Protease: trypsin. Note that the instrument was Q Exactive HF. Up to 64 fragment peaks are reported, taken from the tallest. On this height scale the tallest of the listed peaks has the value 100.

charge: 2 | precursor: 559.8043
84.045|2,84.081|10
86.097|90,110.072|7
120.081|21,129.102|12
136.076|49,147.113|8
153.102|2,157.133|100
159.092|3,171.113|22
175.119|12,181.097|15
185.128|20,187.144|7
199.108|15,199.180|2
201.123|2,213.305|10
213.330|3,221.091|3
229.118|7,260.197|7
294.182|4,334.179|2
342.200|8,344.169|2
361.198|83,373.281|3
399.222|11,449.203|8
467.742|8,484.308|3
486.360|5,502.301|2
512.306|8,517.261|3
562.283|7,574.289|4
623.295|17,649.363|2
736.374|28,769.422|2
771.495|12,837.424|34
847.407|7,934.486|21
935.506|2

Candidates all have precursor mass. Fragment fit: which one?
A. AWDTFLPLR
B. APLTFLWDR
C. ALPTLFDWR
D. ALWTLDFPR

C - ALPTLFDWR. Count of matched b and y ions: 1 for A, 3 for B, 7 for C and 4 for D.

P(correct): 0.99
Annotated peaks: [(86.097, "imm(L/I)"), (120.081, "imm(F)"), (157.133, "a2"), (159.092, "imm(W)"), (171.113, "internal-PT-CO"), (175.119, "y1"), (181.097, "internal-PT-H2O"), (185.128, "b2"), (199.108, "internal-PT"), (344.169, "y2-NH3"), (361.198, "y2"), (467.742, "y7++"), (574.289, "internal-PTLFD"), (623.295, "y4"), (736.374, "y5"), (837.424, "y6")]